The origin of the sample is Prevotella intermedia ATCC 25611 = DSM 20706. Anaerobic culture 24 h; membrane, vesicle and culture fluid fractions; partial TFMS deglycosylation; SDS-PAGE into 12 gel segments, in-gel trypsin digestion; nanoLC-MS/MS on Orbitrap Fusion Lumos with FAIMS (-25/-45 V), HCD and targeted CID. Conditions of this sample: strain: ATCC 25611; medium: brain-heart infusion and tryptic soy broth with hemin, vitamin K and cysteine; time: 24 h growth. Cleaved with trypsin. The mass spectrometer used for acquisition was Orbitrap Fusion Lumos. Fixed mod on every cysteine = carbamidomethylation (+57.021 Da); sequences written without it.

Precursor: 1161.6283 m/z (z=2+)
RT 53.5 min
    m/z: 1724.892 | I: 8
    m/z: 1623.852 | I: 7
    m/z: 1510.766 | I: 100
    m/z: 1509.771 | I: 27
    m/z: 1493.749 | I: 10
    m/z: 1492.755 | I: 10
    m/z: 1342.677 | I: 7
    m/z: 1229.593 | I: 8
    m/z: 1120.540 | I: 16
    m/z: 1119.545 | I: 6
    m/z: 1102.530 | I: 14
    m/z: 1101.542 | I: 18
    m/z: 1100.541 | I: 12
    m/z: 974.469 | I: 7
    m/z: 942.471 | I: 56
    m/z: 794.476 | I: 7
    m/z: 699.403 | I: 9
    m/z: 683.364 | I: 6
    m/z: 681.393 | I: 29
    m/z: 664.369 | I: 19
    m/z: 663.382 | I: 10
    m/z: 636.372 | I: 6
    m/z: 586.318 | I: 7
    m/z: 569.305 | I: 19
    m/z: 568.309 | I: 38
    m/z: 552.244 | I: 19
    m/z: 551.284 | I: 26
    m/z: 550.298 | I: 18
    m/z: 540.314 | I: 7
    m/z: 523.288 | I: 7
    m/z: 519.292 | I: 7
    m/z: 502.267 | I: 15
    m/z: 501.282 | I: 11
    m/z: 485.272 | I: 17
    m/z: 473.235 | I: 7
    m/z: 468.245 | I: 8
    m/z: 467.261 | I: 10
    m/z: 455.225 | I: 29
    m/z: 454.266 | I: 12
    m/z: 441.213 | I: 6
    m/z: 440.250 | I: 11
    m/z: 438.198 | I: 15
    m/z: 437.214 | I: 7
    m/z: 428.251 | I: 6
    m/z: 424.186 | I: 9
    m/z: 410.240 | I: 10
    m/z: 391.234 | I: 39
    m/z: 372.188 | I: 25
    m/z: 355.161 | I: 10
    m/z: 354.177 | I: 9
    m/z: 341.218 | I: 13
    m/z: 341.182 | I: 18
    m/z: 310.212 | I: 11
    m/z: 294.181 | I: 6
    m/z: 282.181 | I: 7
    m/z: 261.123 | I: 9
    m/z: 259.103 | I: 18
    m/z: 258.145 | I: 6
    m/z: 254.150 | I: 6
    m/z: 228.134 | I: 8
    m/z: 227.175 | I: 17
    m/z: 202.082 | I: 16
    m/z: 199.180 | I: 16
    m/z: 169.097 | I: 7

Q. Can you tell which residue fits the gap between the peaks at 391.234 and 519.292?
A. The separation is 128.058, consistent with glutamine (Q) at residue mass 128.059.

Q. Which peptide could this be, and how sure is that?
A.
  IINSGLTIPALQ(+0.98)GTPYYQPFK: 0.90

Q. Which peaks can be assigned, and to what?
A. 1510.766: y13, 942.471: y7, 391.234: y3, 681.393: b7-H2O, 372.188: int. INSG, 552.244: int. PYYQ, 259.103: int. NSG, 227.175: b2, 485.272: b5, 199.180: a2, 202.082: int. NS, 502.267: y4-NH3, 341.218: b3, 1100.541: y9, 501.282: y4-H2O, 1493.749: y13-H2O 13C, 410.240: b4-H2O, 467.261: b5-H2O, 1492.755: y13-H2O, 261.123: int. PY, 424.186: int. PYY, 699.403: b7, 1724.892: y15, 1229.593: y10, 468.245: b5-NH3, 228.134: int. IN, 1342.677: y11, 1623.852: y14, 282.181: int. IPA, 794.476: b8-H2O, 169.097: int. PA, 519.292: y4, 428.251: b4, 258.145: int. SGL, 294.181: y2